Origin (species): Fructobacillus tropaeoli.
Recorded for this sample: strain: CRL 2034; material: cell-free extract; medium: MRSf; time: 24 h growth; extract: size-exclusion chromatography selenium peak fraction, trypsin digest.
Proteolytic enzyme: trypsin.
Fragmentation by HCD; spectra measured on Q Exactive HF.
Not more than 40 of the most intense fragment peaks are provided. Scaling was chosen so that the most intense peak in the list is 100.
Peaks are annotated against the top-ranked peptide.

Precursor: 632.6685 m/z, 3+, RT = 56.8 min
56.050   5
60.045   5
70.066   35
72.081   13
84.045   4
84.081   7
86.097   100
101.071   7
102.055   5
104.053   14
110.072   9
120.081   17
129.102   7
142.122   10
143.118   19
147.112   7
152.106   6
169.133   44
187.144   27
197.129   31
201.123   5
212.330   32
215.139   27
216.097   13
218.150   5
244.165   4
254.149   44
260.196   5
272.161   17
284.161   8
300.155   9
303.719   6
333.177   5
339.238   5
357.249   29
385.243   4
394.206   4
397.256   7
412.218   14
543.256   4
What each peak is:
  147.112 y1 +K
  260.196 y2 +L
  397.256 y3 +H
  215.139 b2 +LT
  272.161 b3 +G
  385.243 b4 +I
  129.102 y1-H2O
  412.218 y7-H2O++
  197.129 b2-H2O
  254.149 b3-H2O
  187.144 a2
  244.165 a3
  357.249 a4
  216.097 int SQ
  284.161 int PVS
  543.256 int PVSQM
  60.045 immonium S
  70.066 immonium P
  72.081 immonium V
  84.045 immonium E-H2O
  84.081 immonium K-NH3
  86.097 immonium L/I
  101.071 immonium Q
  102.055 immonium E
  104.053 immonium M
  110.072 immonium H
ID: LTGIPVSQMGASDIEHLK (probable, 90%)
Elemental formula: C82H138N22O27S | Calculated mass: 1894.9822 Da | Share of listed intensity explained: 72% | Bond coverage: 6 of 17 | Protein: ATP-binding subunit ClpA (ClpA) (FTRO_0080070, A0A3F3H4L1) | Precursor neutral mass: 1894.984 Da | Order not shown by the fragments: L1-T2, P5-E15